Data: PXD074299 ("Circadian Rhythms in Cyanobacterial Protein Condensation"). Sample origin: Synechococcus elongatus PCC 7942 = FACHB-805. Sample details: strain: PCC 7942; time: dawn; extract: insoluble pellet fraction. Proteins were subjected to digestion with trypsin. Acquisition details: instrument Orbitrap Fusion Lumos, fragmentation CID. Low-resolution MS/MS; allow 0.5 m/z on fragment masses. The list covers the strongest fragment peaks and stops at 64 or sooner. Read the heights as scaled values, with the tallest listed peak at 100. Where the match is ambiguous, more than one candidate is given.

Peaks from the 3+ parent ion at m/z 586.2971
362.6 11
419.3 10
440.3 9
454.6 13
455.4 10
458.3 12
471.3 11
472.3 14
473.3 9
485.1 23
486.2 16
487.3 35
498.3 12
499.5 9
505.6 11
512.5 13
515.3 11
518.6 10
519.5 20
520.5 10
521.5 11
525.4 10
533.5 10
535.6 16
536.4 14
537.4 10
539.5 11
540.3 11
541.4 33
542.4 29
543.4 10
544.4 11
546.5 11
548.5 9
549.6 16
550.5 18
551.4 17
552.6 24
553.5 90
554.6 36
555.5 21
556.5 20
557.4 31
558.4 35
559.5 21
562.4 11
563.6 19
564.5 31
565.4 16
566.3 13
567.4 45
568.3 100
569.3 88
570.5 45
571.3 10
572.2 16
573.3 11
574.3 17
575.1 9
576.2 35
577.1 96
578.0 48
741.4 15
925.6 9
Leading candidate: [+229.1629]-TAGHQLAEANSGDTR
Confidence: 0.90
Calculated monoisotopic mass: 1755.8703 Da; Precursor error: -0.5 ppm; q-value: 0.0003; Order taken from the database: T1-L6, A7-E8, A9-D13, T14-R15
Assignments:
ion	m/z
b(6)++	419.3
b(8)++	519.5
b(13)++	741.4